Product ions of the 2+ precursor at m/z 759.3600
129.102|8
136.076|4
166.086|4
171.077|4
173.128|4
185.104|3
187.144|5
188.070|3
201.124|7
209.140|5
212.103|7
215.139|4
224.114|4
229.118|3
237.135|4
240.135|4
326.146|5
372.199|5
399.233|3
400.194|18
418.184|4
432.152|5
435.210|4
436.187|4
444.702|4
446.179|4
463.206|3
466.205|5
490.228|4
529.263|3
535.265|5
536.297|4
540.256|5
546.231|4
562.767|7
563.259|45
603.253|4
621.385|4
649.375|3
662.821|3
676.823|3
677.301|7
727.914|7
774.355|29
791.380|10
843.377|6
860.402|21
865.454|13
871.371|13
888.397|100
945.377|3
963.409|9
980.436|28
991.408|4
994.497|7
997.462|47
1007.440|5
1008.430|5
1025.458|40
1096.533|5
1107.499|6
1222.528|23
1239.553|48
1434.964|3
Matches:
* RNEYPNNHVDLF, probability 0.99
Modifications: none; Chemical formula: C67H96N20O21; Precursor error: -0.3 ppm; Bond coverage: 8 of 11; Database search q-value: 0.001; From protein: Uncharacterized protein T19C3.5 (T19C3.5, Q10011); Protein's organism: Caenorhabditis elegans; Precursor neutral mass: 1516.705 Da
Annotation: 166.086 is y1 +F | 400.194 is b3 +RNE | 563.259 is b4 +Y | 774.355 is b6 +PN | 888.397 is b7 +N | 444.702 is b7^2 | 1025.458 is b8 +H | 562.767 is b9^2 +V | 1239.553 is b10 +D | 676.823 is b11^2 +L | 546.231 is b4-NH3 | 871.371 is b7-NH3 | 436.187 is b7-NH3^2 | 1007.440 is b8-H2O | 1008.430 is b8-NH3 | 1107.499 is b9-NH3 | 1222.528 is b10-NH3 | 372.199 is a3 | 535.265 is a4 | 860.402 is a7 | 997.462 is a8 | 201.124 is DL-CO internal | 209.140 is HV-CO internal | 212.103 is PN internal | 229.118 is DL internal | 237.135 is HV internal | 326.146 is PNN internal | 463.206 is PNNH internal | 466.205 is NHVD internal | 677.301 is PNNHVD internal | 136.076 is Y immonium

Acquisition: In terms of species, the sample is from Caenorhabditis elegans. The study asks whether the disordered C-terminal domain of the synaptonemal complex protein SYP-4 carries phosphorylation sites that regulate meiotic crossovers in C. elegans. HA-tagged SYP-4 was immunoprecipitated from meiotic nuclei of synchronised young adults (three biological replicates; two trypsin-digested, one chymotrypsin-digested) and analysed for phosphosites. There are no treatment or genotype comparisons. Sample conditions: strain: syp-4::ha(ie29); gfp::cosa-1(meIs8); genotype: HA-tagged SYP-4, GFP-tagged COSA-1; material: meiotic nuclei from germline; time: young adult (48 hours after L1); medium: peptone-enriched nematode growth medium with E. coli OP50; treatment: bait: anti-HA antibody (SYP-4::HA); extract: anti-HA immunoprecipitation, in-gel digestion. Digested with chymotrypsin.